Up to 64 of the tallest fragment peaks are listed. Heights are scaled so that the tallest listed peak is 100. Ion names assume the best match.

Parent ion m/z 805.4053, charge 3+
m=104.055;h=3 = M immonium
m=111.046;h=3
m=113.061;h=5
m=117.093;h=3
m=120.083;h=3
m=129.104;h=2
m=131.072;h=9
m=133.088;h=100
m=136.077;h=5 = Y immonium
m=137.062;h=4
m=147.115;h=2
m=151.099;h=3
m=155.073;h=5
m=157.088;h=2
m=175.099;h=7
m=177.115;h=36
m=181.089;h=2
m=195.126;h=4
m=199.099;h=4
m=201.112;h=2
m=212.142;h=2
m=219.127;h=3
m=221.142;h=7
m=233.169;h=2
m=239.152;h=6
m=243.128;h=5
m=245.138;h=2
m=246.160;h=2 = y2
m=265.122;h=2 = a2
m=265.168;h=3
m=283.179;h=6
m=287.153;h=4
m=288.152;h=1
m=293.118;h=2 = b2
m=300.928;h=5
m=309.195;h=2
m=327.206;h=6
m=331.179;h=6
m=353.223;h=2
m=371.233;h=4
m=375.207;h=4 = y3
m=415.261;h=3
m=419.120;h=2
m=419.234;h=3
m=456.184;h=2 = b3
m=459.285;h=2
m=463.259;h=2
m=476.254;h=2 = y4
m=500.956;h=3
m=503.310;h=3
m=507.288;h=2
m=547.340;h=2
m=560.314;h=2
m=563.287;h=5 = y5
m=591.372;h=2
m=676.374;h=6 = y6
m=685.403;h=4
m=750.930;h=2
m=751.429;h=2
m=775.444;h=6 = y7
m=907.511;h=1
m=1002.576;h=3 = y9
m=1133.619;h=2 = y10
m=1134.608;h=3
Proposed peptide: EYYINDAGNQIMNLVLSTEAR
Confidence: 90%
Modified residues: none | Formula: C104H164N28O36S | Precursor mass error: +14.8 ppm | Matched intensity: 13% | Protein: Arginine--tRNA ligase (argS, A0A2X0RJB0) | Precursor neutral mass: 2413.194 Da

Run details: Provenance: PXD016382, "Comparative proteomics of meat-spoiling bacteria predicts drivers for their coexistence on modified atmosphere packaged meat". Sample details: material: bacterial cells; medium: meat simulation medium; time: exponential growth phase. Protease: trypsin. Fragmentation: HCD; instrument: Q Exactive HF-X.